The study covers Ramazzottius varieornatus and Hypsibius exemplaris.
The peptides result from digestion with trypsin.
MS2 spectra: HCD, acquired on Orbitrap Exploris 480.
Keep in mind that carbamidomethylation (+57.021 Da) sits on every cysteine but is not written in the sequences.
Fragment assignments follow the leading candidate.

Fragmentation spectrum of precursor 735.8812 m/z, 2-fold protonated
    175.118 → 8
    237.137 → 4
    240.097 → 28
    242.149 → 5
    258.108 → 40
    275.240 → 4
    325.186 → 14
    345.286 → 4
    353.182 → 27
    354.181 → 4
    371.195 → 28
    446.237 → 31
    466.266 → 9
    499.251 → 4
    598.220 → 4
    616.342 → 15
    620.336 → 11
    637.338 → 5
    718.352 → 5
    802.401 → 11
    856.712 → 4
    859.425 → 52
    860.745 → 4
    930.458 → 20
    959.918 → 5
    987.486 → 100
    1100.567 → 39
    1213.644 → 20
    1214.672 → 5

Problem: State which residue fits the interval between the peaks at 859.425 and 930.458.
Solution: A gap of 71.033 fits alanine (A), residue mass 71.037.

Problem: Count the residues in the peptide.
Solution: 15 residues in total.

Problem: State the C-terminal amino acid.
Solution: R (arginine).

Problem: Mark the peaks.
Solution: y1 = 175.118; y4 = 446.237; y6 = 616.342; y8 = 802.401; y9 = 859.425; y10 = 930.458; y11 = 987.486; y12 = 1100.567; y13 = 1213.644; b2 = 258.108; b3 = 371.195; b2-H2O = 240.097; b3-H2O = 353.182; b4-H2O = 466.266; int QL = 242.149

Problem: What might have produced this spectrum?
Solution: EQLLGAGGEGLPSSR - near certain

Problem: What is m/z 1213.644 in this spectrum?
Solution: The ion y13 accounts for m/z 1213.644: the last 13 residues (LLGAGGEGLPSSR), charge 1+.

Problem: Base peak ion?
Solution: m/z 987.486 is labelled y11, which refers to the last 11 residues (GAGGEGLPSSR), charge 1+.